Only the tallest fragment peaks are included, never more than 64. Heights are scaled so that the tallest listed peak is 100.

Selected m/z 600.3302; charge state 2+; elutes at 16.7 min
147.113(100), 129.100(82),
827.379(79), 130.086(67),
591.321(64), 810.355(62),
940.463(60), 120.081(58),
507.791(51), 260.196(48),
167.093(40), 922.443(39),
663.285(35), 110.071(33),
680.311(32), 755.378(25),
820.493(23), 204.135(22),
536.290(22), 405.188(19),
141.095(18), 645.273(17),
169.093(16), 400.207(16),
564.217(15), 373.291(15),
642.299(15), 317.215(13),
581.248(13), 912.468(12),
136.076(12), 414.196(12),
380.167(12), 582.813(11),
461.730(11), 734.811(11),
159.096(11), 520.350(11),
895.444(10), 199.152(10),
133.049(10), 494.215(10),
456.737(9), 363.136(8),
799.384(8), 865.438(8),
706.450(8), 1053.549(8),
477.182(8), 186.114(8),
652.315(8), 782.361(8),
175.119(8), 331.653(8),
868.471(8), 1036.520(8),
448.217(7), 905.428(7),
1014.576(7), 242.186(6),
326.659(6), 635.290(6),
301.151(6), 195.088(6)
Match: QGH(cam)NSVFLIK (65%); else (cam)-QGHNSVFLIK (5%)
The fragments leave the site open.
Neutral mass: 1198.646 Da
Peak assignments, taking the likeliest candidate:
m/z 147.113: y1
m/z 827.379: b7
m/z 130.086: y1-17
m/z 591.321: precursor-18^2+
m/z 810.355: b7-17
m/z 940.463: b8
m/z 120.081: Imm-F
m/z 507.791: y8^2+
m/z 260.196: y2
m/z 922.443: b8-18
m/z 663.285: b6-17
m/z 110.071: Imm-H
m/z 680.311: b6
m/z 820.493: y7
m/z 405.188: b7-18^2+
m/z 564.217: b5-17
m/z 581.248: b5
m/z 912.468: a8
m/z 414.196: b7^2+
m/z 380.167: b3
m/z 461.730: b8-18^2+
m/z 520.350: y4
m/z 494.215: b4
m/z 799.384: a7
m/z 706.450: y6
m/z 1053.549: b9
m/z 477.182: b4-17
m/z 652.315: a6
m/z 331.653: b6-18^2+
m/z 1036.520: b9-17
m/z 448.217: int(NSVF)
m/z 1014.576: y8
m/z 242.186: y2-18
m/z 301.151: int(NSV)

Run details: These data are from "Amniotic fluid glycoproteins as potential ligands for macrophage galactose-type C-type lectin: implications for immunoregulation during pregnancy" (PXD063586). Source organism: Homo sapiens. The study tests whether human amniotic fluid glycoproteins bind the macrophage galactose-type C-type lectin (MGL, CLEC10A), a possible immunoregulatory route during pregnancy. Amniotic fluid proteins were isolated by MGL pull-down and by the GalNAc-binding lectins WFL and VVL, and identified by LC-MS/MS. MGL-isolated proteins were also separated by gel into fractions. Sample details: material: amniotic fluid. Digest: trypsin. Instrument of acquisition: Orbitrap Exploris 480.